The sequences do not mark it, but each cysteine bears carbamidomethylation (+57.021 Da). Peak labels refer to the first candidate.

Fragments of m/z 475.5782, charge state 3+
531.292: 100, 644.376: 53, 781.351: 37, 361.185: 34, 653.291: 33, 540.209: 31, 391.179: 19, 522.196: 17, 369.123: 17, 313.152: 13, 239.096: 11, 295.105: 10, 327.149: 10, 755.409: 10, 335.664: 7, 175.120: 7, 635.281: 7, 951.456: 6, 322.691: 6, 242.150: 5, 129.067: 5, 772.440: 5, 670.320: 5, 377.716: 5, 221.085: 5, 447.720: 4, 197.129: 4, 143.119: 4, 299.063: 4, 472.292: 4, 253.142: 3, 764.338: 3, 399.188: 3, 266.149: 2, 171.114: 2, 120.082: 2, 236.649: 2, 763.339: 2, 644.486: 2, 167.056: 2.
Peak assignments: 175.120 (y1+ +R) | 361.185 (y3+ +GE) | 531.292 (y5+ +GL) | 266.149 (y5++) | 644.376 (y6+ +L) | 322.691 (y6++) | 772.440 (y7+ +Q) | 540.209 (b5+) | 653.291 (b6+ +L) | 327.149 (b6++) | 781.351 (b7+ +Q) | 391.179 (b7++) | 447.720 (b8++ +L) | 951.456 (b9+ +G) | 755.409 (y7-NH3+) | 377.716 (y7-H2O++) | 522.196 (b5-H2O+) | 635.281 (b6-H2O+) | 763.339 (b7-H2O+) | 143.119 (internal LG-CO) | 171.114 (internal LG) | 242.150 (internal LQ)
Call: N[Deamidated]HESALQLGLGER
Confidence: 98%
Formula: C59H97N19O22 | Precursor mass error: +5.1 ppm | Share of listed intensity explained: 80% | Cleavages seen: 7 of 12 | Protein: E3 ubiquitin-protein ligase ZSWIM2 (ZSWIM2, Q8NEG5)

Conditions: Taxon: Homo sapiens. Proteolysis was carried out with trypsin. Peptides were fragmented with HCD.